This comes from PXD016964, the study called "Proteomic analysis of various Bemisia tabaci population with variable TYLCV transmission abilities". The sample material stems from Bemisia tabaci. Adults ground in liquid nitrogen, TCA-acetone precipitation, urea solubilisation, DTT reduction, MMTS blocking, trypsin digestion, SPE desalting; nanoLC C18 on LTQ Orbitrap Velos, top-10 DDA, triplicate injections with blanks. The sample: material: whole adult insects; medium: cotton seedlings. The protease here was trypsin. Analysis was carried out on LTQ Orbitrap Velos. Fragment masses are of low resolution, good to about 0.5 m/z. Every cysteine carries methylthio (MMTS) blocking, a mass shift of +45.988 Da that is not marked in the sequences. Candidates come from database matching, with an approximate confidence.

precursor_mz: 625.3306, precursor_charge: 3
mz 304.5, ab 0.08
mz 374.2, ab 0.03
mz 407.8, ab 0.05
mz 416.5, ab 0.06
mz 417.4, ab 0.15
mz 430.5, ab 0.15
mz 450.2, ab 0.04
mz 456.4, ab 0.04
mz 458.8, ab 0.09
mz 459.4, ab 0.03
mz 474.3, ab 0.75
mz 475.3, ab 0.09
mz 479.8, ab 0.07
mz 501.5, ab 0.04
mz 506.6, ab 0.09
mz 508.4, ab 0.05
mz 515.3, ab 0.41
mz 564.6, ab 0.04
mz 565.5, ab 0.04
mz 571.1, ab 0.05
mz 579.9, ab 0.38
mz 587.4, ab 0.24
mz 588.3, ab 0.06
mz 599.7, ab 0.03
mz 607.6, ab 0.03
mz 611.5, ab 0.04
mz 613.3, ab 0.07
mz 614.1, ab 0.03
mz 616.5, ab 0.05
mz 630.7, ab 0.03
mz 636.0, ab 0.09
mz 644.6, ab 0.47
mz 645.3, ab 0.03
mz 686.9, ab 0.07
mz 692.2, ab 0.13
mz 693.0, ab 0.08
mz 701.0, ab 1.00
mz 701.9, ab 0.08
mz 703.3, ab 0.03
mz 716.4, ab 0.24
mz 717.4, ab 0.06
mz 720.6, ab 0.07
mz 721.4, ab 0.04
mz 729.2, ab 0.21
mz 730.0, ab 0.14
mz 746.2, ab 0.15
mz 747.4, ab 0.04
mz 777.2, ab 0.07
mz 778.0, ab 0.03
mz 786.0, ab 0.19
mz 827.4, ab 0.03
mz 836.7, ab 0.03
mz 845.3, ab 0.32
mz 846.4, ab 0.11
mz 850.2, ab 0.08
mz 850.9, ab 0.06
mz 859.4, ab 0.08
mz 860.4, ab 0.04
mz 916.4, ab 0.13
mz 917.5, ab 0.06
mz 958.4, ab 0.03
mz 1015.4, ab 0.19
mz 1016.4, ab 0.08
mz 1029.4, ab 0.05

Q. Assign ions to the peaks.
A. y4 (474.3); y5 (587.4); y6 (716.4); y7 (845.3); y8 (958.4); y8 2+ (479.8); y9 (1015.4); y9 2+ (508.4); b6 (746.2); b7 2+ (430.5); b8 (916.4); b8 2+ (458.8); b9 (1029.4); b9 2+ (515.3); b10 2+ (579.9); b11 2+ (644.6); b12 2+ (701.0); b14 2+ (786.0); y7-H2O (827.4); y3 or b3 (417.4); b9-H2O 2+ or b9-NH3 2+ (506.6); b7 or y15 2+ (859.4); y4 isotope (475.3); y5 isotope (588.3); y6 isotope (717.4); b6 isotope (747.4); y7 isotope (846.4); b8 isotope (917.5); y9 isotope (1016.4)

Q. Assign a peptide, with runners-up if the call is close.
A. RPYTNNLGLEELGIER 99%